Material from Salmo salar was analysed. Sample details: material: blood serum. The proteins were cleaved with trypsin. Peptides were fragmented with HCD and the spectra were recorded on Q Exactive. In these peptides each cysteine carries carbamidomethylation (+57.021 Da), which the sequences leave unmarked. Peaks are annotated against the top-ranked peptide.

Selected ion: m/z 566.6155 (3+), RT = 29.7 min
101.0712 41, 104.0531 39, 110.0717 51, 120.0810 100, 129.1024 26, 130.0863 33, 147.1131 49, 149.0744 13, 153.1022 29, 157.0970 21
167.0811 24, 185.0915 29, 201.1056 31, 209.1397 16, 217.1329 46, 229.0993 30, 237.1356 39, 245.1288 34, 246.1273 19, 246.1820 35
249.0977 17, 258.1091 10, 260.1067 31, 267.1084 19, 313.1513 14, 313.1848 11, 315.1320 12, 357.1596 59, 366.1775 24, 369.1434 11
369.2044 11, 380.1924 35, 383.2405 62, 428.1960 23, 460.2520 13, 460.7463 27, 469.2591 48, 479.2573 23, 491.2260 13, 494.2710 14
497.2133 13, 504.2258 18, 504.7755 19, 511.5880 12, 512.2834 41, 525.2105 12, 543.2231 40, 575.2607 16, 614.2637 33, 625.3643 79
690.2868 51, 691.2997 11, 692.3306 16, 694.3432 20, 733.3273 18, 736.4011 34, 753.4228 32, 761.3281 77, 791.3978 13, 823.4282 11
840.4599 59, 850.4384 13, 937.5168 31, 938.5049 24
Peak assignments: y1 +K at 147.1131, y2 +V at 246.1820, y3 +H at 383.2405, y4 +E at 512.2834, y5 +L at 625.3643, y5++ at 313.1848, y6 +Q at 753.4228, y7 +S at 840.4599, y8 +P at 937.5168, y8++ at 469.2591, y9++ +A at 504.7755, b2 +FP at 245.1288, b4 +MQ at 504.2258, b5 +A at 575.2607, b6 +D at 690.2868, b7 +A at 761.3281, y1-H2O at 129.1024, y1-NH3 at 130.0863, y4-H2O at 494.2710, y6-NH3 at 736.4011, y7-NH3 at 823.4282, y8-H2O++ at 460.2520, y8-NH3++ at 460.7463, a2 at 217.1329, internal PS-CO at 157.0970, internal PS-H2O at 167.0811, internal PS at 185.0915, internal PM-CO at 201.1056, internal HV-CO at 209.1397, internal PM at 229.0993, internal HV at 237.1356, internal EH-H2O at 249.0977, internal ADA at 258.1091, internal MQ at 260.1067, internal EH at 267.1084, internal PSQ at 313.1513, internal QAD at 315.1320, internal PMQ at 357.1596, internal EHV at 366.1775, internal LEH at 380.1924, internal PMQA at 428.1960, internal PMQAD at 543.2231, internal PMQADA at 614.2637, imm Q at 101.0712, imm M at 104.0531, imm H at 110.0717, imm F at 120.0810
Sequence: FPMQADAPSQLEHVK - 95%
Elemental formula: C75H116N20O23S | Calculated monoisotopic mass: 1696.8243 Da | Precursor mass error: +0.2 ppm | Matched intensity: 86% | Cleavages seen: 12 of 14 | Order not fixed by the main ion series: F1-P2, M3-Q4